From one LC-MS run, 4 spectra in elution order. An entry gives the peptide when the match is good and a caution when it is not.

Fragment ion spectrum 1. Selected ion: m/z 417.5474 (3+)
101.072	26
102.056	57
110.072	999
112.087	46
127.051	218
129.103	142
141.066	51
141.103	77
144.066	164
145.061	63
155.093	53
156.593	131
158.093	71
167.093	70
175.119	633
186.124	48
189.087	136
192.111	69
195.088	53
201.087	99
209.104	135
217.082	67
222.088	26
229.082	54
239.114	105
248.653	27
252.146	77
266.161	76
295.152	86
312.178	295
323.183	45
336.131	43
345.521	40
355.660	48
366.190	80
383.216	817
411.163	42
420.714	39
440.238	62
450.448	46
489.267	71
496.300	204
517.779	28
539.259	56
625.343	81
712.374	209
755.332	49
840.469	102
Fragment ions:
- 110.072: imm. H
- 383.216: y3+
- 175.119: y1+
- 312.178: y2+
- 712.374: y6+
- 496.300: y4+
- 189.087: a2+
- 209.104: int. AH
- 156.593: y2++
- 840.469: y7+
- 295.152: y2-NH3+
- 625.343: y5+
- 366.190: y3-NH3+
- 158.093: y1-NH3+
- 192.111: y3++
- 217.082: b2+
- 102.056: imm. E
- 539.259: b4+
- 755.332: b6+
- 112.087: imm. R-NH3
- 323.183: int. H[Carbamidomethyl]K
- 411.163: b3+
- 345.521: y8+++
- 517.779: y8++
- 248.653: y4++
Peptide: DTH[Carbamidomethyl]KSEIAHR
Probability: 0.45
Runners-up: [Carbamidomethyl]-DTHKSEIAHR - 0.25
Same sequence; the site is what is uncertain.

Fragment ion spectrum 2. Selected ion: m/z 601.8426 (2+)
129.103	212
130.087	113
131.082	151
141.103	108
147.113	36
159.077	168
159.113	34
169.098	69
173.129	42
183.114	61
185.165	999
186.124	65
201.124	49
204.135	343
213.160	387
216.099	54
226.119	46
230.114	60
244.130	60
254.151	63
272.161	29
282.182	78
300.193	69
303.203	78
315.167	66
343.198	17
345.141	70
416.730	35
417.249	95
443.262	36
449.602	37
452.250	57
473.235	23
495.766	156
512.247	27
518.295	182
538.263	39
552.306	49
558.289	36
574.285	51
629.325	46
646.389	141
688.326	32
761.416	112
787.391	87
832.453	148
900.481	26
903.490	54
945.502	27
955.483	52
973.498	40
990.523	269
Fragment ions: none made
Peptide: no peptide assigned

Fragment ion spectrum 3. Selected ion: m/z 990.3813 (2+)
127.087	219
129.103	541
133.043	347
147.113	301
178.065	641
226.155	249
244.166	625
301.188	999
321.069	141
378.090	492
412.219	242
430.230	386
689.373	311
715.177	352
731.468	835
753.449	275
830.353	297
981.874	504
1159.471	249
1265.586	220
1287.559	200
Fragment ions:
- 301.188: y3+
- 244.166: y2+
- 129.103: y1-H2O+
- 981.874: precursor-NH3++
- 378.090: b3+
- 430.230: y4+
- 133.043: a1+
- 147.113: y1+
- 830.353: y15++
- 226.155: y2-H2O+
- 1159.471: y10+
- 412.219: y4-H2O+
- 1287.559: y11+
- 321.069: b2+
Peptide: C[Carbamidomethyl]C[Carbamidomethyl]GAEDKEAC[Carbamidomethyl]FAEEGPK, carrying a sodium ion in place of a proton (+21.982 Da) at an undetermined site
Probability: 0.90

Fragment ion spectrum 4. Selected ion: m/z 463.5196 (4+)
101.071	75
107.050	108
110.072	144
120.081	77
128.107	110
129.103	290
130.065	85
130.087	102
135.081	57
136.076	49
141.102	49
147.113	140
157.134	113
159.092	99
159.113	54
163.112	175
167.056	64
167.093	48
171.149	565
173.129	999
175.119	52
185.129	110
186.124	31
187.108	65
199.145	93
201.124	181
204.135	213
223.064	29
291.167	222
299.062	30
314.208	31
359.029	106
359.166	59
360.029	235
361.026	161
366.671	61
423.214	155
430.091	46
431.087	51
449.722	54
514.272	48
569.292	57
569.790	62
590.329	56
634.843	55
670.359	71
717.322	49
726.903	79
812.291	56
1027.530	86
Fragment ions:
- 171.149: a2+
- 129.103: y1-H2O+
- 291.167: y3+
- 204.135: y2+
- 110.072: imm. H
- 147.113: y1+
- 130.087: y1-NH3+
- 159.092: imm. W
- 199.145: b2+
- 1027.530: y8+
- 726.903: y12++
- 101.071: imm. Q
- 670.359: y11++
- 187.108: y2-NH3+
- 569.790: y9-NH3++
- 569.292: y9-H2O++
- 590.329: y5+
- 634.843: y10++
- 514.272: y8++
- 314.208: int. SIL
- 186.124: y2-H2O+
Peptide: VVSILAIQH[Carbamidomethyl]KDWLSGK
Probability: 0.45
Runners-up: VVSILAIQHK[Carbamidomethyl]DWLSGK - 0.20; VVSILAIQHKD[Carbamidomethyl]WLSGK - 0.10
Same sequence; the site is what is uncertain.

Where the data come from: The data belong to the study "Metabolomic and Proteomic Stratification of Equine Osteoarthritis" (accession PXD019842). The sample was obtained from Equus caballus. Sample details: material: synovial fluid; extract: native (no depletion). Cleavage enzyme: trypsin. Note that the instrument was Q Exactive.